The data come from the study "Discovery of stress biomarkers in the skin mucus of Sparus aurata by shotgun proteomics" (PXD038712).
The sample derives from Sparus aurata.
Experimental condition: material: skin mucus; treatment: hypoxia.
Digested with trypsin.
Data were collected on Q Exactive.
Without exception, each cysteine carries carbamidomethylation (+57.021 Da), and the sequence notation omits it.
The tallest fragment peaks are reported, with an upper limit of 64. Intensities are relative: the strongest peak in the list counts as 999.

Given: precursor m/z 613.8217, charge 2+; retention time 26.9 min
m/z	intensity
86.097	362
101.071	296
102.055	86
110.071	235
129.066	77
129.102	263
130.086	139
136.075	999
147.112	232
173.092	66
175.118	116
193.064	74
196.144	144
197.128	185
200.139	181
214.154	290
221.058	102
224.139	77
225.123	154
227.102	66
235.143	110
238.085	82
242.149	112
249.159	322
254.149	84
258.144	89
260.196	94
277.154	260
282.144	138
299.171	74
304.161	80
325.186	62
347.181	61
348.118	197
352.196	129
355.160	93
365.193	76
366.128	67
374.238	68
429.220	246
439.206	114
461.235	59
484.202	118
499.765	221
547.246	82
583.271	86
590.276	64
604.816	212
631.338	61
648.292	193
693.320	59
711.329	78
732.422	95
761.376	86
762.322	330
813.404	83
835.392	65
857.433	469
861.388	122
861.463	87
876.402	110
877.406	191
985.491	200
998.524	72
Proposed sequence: QLGAPEQEVQK
Assignment confidence: confident, 99%
Formula: C52H87N15O19
Precursor mass error: -1.2 ppm
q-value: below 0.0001
Organism: Sparus aurata
Observed mass: 1225.629 Da
Order not fixed by the main ion series: Q1-L2, P5-E6, Q7-E8, V9-Q10
Ions assigned:
- 86.097: imm. L/I
- 101.071: a1
- 102.055: imm. E
- 129.102: y1-H2O
- 130.086: y1-NH3
- 147.112: y1
- 214.154: a2
- 224.139: b2-H2O
- 225.123: b2-NH3
- 242.149: b2
- 258.144: y2-NH3
- 282.144: b3-NH3
- 299.171: b3
- 352.196: b4-H2O
- 355.160: internal PEQ
- 374.238: y3
- 429.220: y7++
- 484.202: internal PEQE
- 583.271: internal PEQEV
- 604.816: precursor-H2O++
- 631.338: y5
- 711.329: internal PEQEVQ
- 835.392: b8-H2O
- 857.433: y7
- 985.491: y9